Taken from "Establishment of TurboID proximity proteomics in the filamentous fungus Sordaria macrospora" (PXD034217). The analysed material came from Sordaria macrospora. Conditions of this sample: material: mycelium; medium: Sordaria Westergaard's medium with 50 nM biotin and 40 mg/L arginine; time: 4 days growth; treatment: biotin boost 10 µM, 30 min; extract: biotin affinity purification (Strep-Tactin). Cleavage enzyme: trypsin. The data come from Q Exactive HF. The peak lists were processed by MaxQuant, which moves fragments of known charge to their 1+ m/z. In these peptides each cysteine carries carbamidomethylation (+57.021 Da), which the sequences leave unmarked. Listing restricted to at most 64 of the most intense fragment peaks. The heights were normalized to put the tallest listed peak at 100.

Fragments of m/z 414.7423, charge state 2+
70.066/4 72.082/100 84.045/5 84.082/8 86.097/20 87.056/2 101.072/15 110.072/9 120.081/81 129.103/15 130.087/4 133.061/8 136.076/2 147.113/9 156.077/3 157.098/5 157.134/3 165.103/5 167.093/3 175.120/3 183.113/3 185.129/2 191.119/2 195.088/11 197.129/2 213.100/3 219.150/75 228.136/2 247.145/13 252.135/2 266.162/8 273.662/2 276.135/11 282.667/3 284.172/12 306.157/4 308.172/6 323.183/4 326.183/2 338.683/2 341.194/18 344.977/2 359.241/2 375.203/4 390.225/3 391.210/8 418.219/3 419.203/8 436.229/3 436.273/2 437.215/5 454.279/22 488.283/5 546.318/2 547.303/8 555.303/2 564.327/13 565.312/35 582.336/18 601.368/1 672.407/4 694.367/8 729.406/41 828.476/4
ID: VFQLGHK
Confidence: confident, 99%
Theoretical neutral mass: 827.4654 Da
Bonds covered: 6 of 6
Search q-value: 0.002
Protein's organism: Sordaria macrospora
Observed mass: 827.470 Da
Specificity: one end was not made by the enzyme
Fragment matches: y1 147.113; y2 284.172; y3 341.194; y4 454.279; y5 582.336; y6 729.406; b2 247.145; b3 375.203; b4 488.283; y1-H2O 129.103; y1-NH3 130.087; y2-H2O 266.162; y3-H2O 323.183; y5-NH3 565.312; a2 219.150; prec 828.476; int GH-CO 167.093; int GH 195.088; int FQ 276.135; int LGH 308.172; int QLGH 436.229; Imm-V 72.082; Imm-Q-NH3 84.045; Imm-K-NH3 84.082; Imm-L/I 86.097; Imm-Q 101.072; Imm-H 110.072; Imm-F 120.081